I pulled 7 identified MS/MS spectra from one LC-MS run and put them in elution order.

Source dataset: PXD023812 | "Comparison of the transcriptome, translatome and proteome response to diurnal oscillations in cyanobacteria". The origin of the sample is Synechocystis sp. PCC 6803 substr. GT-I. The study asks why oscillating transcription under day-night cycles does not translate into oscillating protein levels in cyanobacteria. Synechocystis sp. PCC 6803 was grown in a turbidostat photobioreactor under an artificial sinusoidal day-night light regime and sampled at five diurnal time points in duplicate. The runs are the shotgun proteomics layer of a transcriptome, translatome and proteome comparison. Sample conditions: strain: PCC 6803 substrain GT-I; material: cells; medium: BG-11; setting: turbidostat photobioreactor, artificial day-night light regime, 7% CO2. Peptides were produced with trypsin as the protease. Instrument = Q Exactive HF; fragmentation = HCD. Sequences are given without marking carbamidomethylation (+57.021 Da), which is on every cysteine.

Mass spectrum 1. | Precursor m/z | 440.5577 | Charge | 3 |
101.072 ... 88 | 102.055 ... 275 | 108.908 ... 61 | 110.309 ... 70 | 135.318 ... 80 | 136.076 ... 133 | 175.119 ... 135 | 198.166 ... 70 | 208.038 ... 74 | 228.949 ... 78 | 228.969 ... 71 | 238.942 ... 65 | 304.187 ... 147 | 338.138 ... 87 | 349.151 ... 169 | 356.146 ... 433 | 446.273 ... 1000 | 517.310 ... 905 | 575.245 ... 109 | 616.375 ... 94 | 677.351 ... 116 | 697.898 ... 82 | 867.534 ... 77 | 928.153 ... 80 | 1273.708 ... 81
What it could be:
- YGQPEEVAGTIR (0.99)
PTMs: none
Calculated mass: 1318.6517 Da
Precursor error: -0.3 ppm
Matched intensity: 75%
Protein: 3-oxoacyl-[acyl-carrier-protein] reductase (fabG, P73574)
Species: Synechocystis sp.
Peak identities:
| m/z | ion |
|---|---|
| 175.119 | y1 |
| 446.273 | y4 |
| 517.310 | y5 |
| 616.375 | y6 |
| 349.151 | b3 |
| 575.245 | b5 |
| 338.138 | int(PEE-H2O) |
| 356.146 | int(PEE) |
| 101.072 | imm(Q) |
| 102.055 | imm(E) |
| 136.076 | imm(Y) |

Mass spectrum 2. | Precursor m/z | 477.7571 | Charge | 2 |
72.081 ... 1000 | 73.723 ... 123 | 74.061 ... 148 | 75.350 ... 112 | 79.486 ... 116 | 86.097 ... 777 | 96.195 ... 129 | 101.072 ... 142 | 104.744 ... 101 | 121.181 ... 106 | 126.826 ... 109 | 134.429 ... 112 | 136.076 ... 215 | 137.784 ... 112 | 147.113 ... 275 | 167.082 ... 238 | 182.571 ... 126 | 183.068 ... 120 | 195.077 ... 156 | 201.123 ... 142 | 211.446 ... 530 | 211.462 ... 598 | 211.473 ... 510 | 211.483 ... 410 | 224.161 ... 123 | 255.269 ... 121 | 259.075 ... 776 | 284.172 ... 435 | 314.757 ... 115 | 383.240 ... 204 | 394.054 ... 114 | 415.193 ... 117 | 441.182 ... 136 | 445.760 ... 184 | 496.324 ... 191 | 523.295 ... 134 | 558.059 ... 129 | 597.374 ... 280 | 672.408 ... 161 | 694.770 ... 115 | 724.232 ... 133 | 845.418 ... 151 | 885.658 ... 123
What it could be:
- (pyro)-QM(ox)VTLVHK (0.99)
PTMs: cyclisation to pyroglutamate on the N-terminus and oxidation on M2
Calculated mass: 953.5004 Da
Precursor error: -0.8 ppm
Matched intensity: 48%
Protein: Isocitrate dehydrogenase [NADP] (icd, P80046)
Species: Synechocystis sp.
Peak identities:
| m/z | ion |
|---|---|
| 147.113 | y1 |
| 284.172 | y2 |
| 383.240 | y3 |
| 496.324 | y4 |
| 597.374 | y5 |
| 259.075 | b2 |
| 195.077 | b2-CH4SO |
| 441.182 | b4-H2O |
| 445.760 | precursor-CH4SO^2 |
| 201.123 | int(VT) |
| 72.081 | imm(V) |
| 74.061 | imm(T) |
| 86.097 | imm(L/I) |
| 101.072 | imm(Q) |

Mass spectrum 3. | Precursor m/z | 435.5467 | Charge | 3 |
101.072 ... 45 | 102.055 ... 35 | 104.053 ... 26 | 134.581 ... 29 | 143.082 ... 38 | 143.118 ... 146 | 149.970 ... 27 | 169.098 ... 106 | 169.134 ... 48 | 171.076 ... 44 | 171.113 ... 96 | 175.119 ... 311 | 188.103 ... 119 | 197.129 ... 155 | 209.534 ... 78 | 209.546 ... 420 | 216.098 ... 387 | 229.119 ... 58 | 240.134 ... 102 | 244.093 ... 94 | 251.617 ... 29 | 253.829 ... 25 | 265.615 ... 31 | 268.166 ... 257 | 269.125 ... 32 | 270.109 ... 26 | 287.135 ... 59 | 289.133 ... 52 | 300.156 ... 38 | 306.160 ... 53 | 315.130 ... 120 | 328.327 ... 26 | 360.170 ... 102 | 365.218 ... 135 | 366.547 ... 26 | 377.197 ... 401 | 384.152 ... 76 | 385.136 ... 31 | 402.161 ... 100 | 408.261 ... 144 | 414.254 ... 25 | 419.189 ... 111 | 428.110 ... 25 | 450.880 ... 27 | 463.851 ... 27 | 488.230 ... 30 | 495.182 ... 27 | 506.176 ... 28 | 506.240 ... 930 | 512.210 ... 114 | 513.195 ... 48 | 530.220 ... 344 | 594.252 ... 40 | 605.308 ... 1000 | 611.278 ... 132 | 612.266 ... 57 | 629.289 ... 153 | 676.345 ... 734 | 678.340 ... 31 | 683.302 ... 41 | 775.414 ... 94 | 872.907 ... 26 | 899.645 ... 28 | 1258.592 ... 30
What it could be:
- NTADQVAVEAMR (0.99)
PTMs: none
Calculated mass: 1303.6190 Da
Precursor error: -0.6 ppm
Matched intensity: 74%
Protein: D-fructose 1,6-bisphosphatase class 2/sedoheptulose 1,7-bisphosphatase (slr2094, P73922)
Species: Synechocystis sp.
Peak identities:
| m/z | ion |
|---|---|
| 175.119 | y1 |
| 306.160 | y2 |
| 377.197 | y3 |
| 506.240 | y4 |
| 605.308 | y5 |
| 676.345 | y6 |
| 775.414 | y7 |
| 216.098 | b2 |
| 287.135 | b3 |
| 402.161 | b4 |
| 530.220 | b5 |
| 629.289 | b6 |
| 289.133 | y2-NH3 |
| 360.170 | y3-NH3 |
| 488.230 | y4-H2O |
| 269.125 | b3-H2O |
| 270.109 | b3-NH3 |
| 384.152 | b4-H2O |
| 385.136 | b4-NH3 |
| 512.210 | b5-H2O |
| 513.195 | b5-NH3 |
| 611.278 | b6-H2O |
| 612.266 | b6-NH3 |
| 683.302 | b7-NH3 |
| 188.103 | a2 |
| 143.118 | int(VA-CO) |
| 171.113 | int(VA) |
| 229.119 | int(VE) |
| 244.093 | int(DQ) |
| 300.156 | int(AVE) |
| 315.130 | int(ADQ) |
| 101.072 | imm(Q) |
| 102.055 | imm(E) |
| 104.053 | imm(M) |

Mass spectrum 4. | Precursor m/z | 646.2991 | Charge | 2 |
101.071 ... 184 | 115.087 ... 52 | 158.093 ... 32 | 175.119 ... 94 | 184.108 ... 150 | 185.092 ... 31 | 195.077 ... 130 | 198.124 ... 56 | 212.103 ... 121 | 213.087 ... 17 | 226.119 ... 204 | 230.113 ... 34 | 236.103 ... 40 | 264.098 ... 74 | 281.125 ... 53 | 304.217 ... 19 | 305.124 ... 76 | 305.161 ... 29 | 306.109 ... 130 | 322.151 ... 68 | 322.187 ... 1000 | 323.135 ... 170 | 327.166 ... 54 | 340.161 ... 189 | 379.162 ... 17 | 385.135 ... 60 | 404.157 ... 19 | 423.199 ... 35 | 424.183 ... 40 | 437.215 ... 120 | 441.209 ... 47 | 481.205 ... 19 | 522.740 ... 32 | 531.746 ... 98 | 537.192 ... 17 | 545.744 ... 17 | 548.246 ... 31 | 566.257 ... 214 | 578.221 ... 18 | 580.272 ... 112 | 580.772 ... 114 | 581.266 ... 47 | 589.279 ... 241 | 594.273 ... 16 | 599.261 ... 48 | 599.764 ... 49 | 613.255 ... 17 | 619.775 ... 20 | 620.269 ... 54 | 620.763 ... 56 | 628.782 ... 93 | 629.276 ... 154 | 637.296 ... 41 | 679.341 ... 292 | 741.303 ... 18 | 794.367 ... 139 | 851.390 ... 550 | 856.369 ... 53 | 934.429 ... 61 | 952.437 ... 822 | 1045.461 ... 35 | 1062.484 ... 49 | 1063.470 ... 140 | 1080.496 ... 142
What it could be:
- NPQTGDIEDFR (0.99)
PTMs: none
Calculated mass: 1290.5840 Da
Precursor error: -0.3 ppm
Matched intensity: 82%
Protein: histidine kinase (sll1673, P72790)
Species: Synechocystis sp.
Peak identities:
| m/z | ion |
|---|---|
| 175.119 | y1 |
| 322.187 | y2 |
| 437.215 | y3 |
| 566.257 | y4 |
| 679.341 | y5 |
| 794.367 | y6 |
| 851.390 | y7 |
| 952.437 | y8 |
| 1080.496 | y9 |
| 589.279 | y10^2 |
| 212.103 | b2 |
| 340.161 | b3 |
| 441.209 | b4 |
| 613.255 | b6 |
| 158.093 | y1-NH3 |
| 305.161 | y2-NH3 |
| 548.246 | y4-H2O |
| 934.429 | y8-H2O |
| 1062.484 | y9-H2O |
| 1063.470 | y9-NH3 |
| 531.746 | y9-H2O^2 |
| 580.272 | y10-H2O^2 |
| 195.077 | b2-NH3 |
| 322.151 | b3-H2O |
| 323.135 | b3-NH3 |
| 423.199 | b4-H2O |
| 424.183 | b4-NH3 |
| 481.205 | b5-NH3 |
| 184.108 | a2 |
| 637.296 | precursor-H2O^2 |
| 198.124 | int(PQ-CO) |
| 226.119 | int(PQ) |
| 230.113 | int(QT) |
| 327.166 | int(PQT) |
| 101.071 | imm(Q) |
| 580.772 | y10-H2O^2 M+1 |

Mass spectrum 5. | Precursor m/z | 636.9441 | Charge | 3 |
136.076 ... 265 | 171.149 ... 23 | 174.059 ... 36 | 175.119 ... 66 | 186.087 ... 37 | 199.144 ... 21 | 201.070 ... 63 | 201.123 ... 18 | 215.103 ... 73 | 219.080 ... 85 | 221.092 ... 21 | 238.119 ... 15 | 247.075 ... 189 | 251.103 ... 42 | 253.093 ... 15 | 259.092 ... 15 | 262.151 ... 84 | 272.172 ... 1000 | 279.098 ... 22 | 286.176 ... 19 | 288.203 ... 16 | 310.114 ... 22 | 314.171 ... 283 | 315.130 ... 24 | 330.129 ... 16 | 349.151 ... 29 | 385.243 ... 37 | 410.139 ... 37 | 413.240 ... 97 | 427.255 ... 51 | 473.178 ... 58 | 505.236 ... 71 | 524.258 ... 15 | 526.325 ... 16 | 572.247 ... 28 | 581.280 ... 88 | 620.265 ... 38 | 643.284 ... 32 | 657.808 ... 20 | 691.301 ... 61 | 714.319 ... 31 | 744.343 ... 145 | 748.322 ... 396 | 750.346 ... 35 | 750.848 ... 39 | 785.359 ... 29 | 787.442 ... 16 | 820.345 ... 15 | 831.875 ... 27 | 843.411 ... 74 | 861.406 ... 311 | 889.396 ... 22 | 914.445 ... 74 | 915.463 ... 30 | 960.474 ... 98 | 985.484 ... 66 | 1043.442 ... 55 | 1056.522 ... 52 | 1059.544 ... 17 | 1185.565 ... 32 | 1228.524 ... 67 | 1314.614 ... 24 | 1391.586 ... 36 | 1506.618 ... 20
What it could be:
- MDYGQEEAAAVYGHDPR (0.99)
PTMs: none
Calculated mass: 1907.8108 Da
Precursor error: -0.2 ppm
Matched intensity: 55%
Protein: NADH-glutamate synthase small subunit (gltD, P72762)
Species: Synechocystis sp.
Peak identities:
| m/z | ion |
|---|---|
| 175.119 | y1 |
| 272.172 | y2 |
| 524.258 | y4 |
| 581.280 | y5 |
| 744.343 | y6 |
| 843.411 | y7 |
| 914.445 | y8 |
| 985.484 | y9 |
| 1056.522 | y10 |
| 1185.565 | y11 |
| 1314.614 | y12 |
| 657.808 | y12^2 |
| 750.346 | y14^2 |
| 831.875 | y15^2 |
| 889.396 | y16^2 |
| 247.075 | b2 |
| 410.139 | b3 |
| 219.080 | a2 |
| 186.087 | int(GQ) |
| 221.092 | int(YG) |
| 251.103 | int(DY-CO) |
| 253.093 | int(HD) |
| 259.092 | int(EE) |
| 279.098 | int(DY) |
| 310.114 | int(GHD) |
| 315.130 | int(GQE) |
| 330.129 | int(EEA) |
| 349.151 | int(YGQ) |
| 473.178 | int(YGHD) |
| 136.076 | imm(Y) |
| 750.848 | y14^2 M+1 |

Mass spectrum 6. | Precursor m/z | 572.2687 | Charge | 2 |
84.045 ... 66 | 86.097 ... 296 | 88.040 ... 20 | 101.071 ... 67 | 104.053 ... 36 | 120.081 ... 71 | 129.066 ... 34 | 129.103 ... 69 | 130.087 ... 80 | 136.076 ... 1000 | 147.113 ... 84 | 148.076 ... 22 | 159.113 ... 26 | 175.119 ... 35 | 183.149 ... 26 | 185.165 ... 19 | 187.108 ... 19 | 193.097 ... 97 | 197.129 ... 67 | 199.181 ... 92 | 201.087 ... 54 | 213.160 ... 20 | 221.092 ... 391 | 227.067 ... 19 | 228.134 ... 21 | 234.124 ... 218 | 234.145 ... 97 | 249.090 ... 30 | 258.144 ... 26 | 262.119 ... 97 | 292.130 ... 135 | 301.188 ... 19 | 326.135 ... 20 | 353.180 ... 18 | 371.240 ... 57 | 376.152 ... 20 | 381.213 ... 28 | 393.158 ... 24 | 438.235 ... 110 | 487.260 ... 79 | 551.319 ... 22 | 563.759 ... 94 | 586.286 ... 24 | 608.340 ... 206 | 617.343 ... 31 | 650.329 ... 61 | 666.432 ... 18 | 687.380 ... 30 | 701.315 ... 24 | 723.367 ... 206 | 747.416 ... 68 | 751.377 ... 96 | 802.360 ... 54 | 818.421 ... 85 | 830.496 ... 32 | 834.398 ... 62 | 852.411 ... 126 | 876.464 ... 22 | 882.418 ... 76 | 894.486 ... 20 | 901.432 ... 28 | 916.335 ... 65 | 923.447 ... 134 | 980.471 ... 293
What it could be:
- NFMTGSAM(ox)LR (0.90)
PTMs: oxidation on M8
Calculated mass: 1142.5213 Da
Precursor error: +1.4 ppm
Matched intensity: 23%
Protein: oligopeptidase A (prlC, P74571)
Species: Synechocystis sp.
Peak identities:
| m/z | ion |
|---|---|
| 175.119 | y1 |
| 650.329 | y6 |
| 751.377 | y7 |
| 882.418 | y8 |
| 262.119 | b2 |
| 393.158 | b3 |
| 371.240 | y3-CH4SO |
| 687.380 | y7-CH4SO |
| 818.421 | y8-CH4SO |
| 234.124 | a2 |
| 563.759 | precursor-NH3^2 |
| 86.097 | imm(L/I) |
| 104.053 | imm(M) |
| 120.081 | imm(F) |

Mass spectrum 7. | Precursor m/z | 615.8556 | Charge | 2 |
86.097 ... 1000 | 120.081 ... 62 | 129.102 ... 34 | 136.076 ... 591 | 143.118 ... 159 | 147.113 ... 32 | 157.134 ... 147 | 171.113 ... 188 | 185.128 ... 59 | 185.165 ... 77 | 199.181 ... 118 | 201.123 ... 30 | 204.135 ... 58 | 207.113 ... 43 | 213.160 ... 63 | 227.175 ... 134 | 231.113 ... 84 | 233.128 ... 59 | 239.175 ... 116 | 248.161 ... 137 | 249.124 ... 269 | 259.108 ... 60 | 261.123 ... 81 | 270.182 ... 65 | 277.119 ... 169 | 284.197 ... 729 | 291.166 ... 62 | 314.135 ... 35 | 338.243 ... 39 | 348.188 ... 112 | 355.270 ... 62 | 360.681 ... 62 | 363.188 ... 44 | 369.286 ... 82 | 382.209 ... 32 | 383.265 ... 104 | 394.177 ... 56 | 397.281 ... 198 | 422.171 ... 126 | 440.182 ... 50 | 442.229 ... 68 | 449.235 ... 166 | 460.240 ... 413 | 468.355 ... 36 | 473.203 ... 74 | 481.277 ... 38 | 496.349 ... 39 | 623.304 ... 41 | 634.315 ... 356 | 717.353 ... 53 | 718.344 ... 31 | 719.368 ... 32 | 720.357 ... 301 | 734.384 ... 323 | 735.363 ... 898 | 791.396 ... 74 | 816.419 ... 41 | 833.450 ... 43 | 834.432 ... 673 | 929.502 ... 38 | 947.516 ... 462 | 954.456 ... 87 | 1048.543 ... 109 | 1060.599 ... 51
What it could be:
- GLILVTGQTGSGK (0.99)
PTMs: none
Calculated mass: 1229.6980 Da
Precursor error: -1.1 ppm
Matched intensity: 59%
Protein: Twitching motility protein (pilT, P74463)
Species: Synechocystis sp.
Peak identities:
| m/z | ion |
|---|---|
| 147.113 | y1 |
| 204.135 | y2 |
| 291.166 | y3 |
| 348.188 | y4 |
| 449.235 | y5 |
| 634.315 | y7 |
| 735.363 | y8 |
| 834.432 | y9 |
| 947.516 | y10 |
| 1060.599 | y11 |
| 171.113 | b2 |
| 284.197 | b3 |
| 397.281 | b4 |
| 496.349 | b5 |
| 129.102 | y1-H2O |
| 717.353 | y8-H2O |
| 718.344 | y8-NH3 |
| 816.419 | y9-H2O |
| 929.502 | y10-H2O |
| 143.118 | a2 |
| 369.286 | a4 |
| 468.355 | a5 |
| 185.165 | int(LV-CO) |
| 199.181 | int(LI-CO) |
| 201.123 | int(VT) |
| 213.160 | int(LV) |
| 227.175 | int(LI) |
| 86.097 | imm(L/I) |